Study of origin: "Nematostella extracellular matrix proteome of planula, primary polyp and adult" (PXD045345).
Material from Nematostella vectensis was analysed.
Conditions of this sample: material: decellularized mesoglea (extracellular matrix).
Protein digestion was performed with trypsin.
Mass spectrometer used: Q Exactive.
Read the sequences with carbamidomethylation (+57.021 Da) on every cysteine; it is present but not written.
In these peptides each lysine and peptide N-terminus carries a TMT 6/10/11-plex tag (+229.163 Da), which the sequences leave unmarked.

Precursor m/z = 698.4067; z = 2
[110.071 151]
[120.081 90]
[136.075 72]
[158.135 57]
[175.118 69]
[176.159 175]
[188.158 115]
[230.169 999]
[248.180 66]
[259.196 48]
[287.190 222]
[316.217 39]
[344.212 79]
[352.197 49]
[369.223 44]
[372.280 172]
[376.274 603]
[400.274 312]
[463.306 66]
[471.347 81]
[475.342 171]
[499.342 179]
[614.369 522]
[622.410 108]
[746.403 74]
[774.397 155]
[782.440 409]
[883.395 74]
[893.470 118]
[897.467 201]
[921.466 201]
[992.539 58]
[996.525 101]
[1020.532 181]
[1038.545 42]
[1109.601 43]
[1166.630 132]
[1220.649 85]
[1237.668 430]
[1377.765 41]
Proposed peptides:
1. GLVDCFVK | confident, 99%
Elemental formula: C58[13C]8H108N12[15N]2O16S | Theoretical neutral mass: 1394.7998 Da | Precursor mass error: -0.6 ppm | Explained intensity: 73% | Bonds covered: 7 of 7 | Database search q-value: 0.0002 | From protein: Mitochondrial carrier protein (NEMVEDRAFT_v1g210708, A7SDS4) | Taxon: Nematostella vectensis | Measured neutral mass: 1394.799 Da | Residues whose order the peaks leave open: none
What each peak is: 120.081 (imm(F)); 230.169 (whole tag); 259.196 (a1); 287.190 (b1); 372.280 (a2); 376.274 (y1); 400.274 (b2); 471.347 (a3); 475.342 (y2); 499.342 (b3); 614.369 (b4); 622.410 (y3); 746.403 (a5); 774.397 (b5); 782.440 (y4); 893.470 (a6); 897.467 (y5); 921.466 (b6); 992.539 (a7); 996.525 (y6); 1020.532 (b7)